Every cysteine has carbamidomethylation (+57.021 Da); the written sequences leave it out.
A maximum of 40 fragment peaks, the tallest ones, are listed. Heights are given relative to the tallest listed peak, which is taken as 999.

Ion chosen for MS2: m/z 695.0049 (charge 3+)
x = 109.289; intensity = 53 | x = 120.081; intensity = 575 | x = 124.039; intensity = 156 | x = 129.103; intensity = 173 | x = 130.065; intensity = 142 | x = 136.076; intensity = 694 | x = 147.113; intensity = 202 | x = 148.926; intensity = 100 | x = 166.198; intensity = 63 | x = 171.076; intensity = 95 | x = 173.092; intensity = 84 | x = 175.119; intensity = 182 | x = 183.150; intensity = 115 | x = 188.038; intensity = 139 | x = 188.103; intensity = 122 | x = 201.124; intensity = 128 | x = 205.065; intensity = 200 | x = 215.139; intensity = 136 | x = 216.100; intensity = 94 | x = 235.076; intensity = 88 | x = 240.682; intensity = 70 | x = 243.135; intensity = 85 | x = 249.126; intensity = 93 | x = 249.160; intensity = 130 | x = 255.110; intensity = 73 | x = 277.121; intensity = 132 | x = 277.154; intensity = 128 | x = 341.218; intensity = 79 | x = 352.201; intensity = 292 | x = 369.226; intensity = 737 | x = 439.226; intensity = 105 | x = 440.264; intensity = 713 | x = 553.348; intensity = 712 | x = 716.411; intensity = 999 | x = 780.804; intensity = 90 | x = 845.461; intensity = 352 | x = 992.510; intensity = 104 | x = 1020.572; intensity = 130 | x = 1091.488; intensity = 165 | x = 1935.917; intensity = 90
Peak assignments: {"y1 +R": 175.119, "y3 +PP": 369.226, "y4 +A": 440.264, "y5 +L": 553.348, "y6 +Y": 716.411, "y7 +E": 845.461, "b2 +GM(+15.99)": 205.065, "b10": 1091.488, "y3-NH3": 352.201, "int(LS)": 201.124, "int(LT)": 215.139, "int(SM(+15.99))": 235.076, "int(FE-CO)": 249.126, "int(YL-CO)": 249.160, "int(FE)": 277.121, "int(YL)": 277.154, "immonium F": 120.081, "immonium Y": 136.076}
Likeliest peptide: GM(+15.99)LSTHLTSM(+15.99)FEYLAPPR 90%
Chemical formula: C92H143N23O28S2; Bonds covered: 8 of 17; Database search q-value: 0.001; Protein: Cyclin-dependent kinase 9 (CDK9, P50750); Neutral mass: 2081.993 Da; Residues the ladder does not order: G1-M2, L3-M10

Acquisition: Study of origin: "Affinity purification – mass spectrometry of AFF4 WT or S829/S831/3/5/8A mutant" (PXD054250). Species of origin: Homo sapiens. Recorded for this sample: strain: HEK293T; material: cells; treatment: insulin; dose: 100 nM; time: 30 min; extract: anti-FLAG immunoprecipitation. Protein digestion was performed with trypsin. Data acquired on Orbitrap Fusion Lumos. The software merged each recognised isotope cluster into one peak at charge 1.